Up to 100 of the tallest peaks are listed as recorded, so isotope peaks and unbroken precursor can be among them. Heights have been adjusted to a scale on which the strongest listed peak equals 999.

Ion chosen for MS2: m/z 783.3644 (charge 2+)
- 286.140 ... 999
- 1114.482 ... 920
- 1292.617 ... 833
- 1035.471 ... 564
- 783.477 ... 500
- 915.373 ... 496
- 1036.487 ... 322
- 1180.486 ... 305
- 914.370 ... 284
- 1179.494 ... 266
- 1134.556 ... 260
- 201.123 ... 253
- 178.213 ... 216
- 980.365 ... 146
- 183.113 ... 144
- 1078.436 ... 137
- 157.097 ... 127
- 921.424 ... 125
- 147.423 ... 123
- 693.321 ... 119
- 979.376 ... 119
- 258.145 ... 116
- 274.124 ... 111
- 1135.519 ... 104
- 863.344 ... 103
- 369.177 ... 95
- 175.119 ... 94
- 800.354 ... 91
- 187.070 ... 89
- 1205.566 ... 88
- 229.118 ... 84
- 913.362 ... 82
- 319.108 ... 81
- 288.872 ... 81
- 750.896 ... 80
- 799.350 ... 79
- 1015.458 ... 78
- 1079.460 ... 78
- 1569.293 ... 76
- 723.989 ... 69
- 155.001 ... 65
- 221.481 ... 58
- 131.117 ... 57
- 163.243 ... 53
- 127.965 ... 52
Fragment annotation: 175.12 (y1), 693.32 (y5), 921.42 (y7), 1035.47 (y8), 1134.56 (y9), 1205.57 (y10), 1292.62 (y11), 274.12 (b2), 258.15 (internal SAV), 319.11 (internal C[Carbamidomethyl]SA)
Proposed sequence: IC[Carbamidomethyl]SAVNDLC[Carbamidomethyl]MQVR - 99%
Mods: carbamidomethylation on C2 and carbamidomethylation on C9; Chemical formula: C62H108N20O21S3; Monoisotopic mass: 1564.7160 Da; Precursor mass error: -1.1 ppm; Share of listed intensity explained: 26%; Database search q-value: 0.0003; Neutral mass: 1564.714 Da; Order not shown by the fragments: I1-C2, D7-L8, C9-V12

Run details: Species in the dataset: Spodoptera frugiperda and Trichoplusia ni. Peptides were produced with trypsin as the protease. Peaks come from MaxQuant's processed lists, in which most multiply charged fragments are given as 1+.